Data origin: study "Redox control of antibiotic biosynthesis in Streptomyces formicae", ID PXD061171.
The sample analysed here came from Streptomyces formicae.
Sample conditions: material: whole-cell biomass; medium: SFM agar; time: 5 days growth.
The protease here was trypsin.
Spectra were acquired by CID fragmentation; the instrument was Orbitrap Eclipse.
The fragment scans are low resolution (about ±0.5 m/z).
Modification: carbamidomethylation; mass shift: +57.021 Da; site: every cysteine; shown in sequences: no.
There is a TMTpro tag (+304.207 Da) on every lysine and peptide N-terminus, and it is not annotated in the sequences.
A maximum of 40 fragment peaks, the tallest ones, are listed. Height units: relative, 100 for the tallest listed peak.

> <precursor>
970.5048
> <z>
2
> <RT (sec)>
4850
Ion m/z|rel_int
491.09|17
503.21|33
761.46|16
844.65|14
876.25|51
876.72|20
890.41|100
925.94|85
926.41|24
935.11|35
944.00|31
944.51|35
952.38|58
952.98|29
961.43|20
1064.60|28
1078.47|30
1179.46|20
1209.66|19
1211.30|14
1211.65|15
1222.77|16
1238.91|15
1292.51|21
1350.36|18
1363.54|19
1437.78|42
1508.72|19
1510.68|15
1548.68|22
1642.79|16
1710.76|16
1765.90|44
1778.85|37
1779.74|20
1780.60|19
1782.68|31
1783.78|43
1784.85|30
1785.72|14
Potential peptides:
- SGGAALTFAELDAAADR 99%
Modifications: only the fixed ones | Precursor mass error: -1.1 ppm | Matched intensity: 26% | Cleavages seen: 9 of 16 | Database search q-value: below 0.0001 | Source protein: Siderophore biosynthesis non-ribosomal peptide synthetase modules (KY5_3423, A0A291Q9R1) | Location: 485-501 | Taxon: Streptomyces formicae | Order not shown by the fragments: G2-A4, F8-E10, L11-D12, A14-D16
Fragment annotation: 503.21 (y5), 761.46 (b6), 961.43 (parent-H2O^2), 1078.47 (y10), 1179.46 (y11), 1209.66 (b10), 1292.51 (y12), 1363.54 (y13), 1437.78 (b12), 1508.72 (b13), 1548.68 (y16), 1765.90 (b16)